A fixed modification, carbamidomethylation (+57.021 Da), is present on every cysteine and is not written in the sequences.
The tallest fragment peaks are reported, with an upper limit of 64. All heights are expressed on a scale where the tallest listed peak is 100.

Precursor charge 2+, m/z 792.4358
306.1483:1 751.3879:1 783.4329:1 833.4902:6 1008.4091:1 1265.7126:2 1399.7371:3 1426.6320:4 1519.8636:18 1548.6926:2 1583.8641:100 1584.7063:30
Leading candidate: ALAM(ox)GYKPK(hib)AYLR
Confidence: 0.30
Could also be: other (prob. 0.70)
Neutral mass: 1582.857 Da
Assignments:
751.3879: b7
783.4329: parent-H2O++
833.4902: y6
1399.7371: y11
1583.8641: parent

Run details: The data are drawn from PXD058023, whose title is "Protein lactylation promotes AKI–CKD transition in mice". Sample species: Mus musculus. Recorded for this sample: material: kidney. Proteins were cut into peptides with trypsin. Instrument: timsTOF Pro. Charge deconvolution was applied to those fragments whose charge was readable.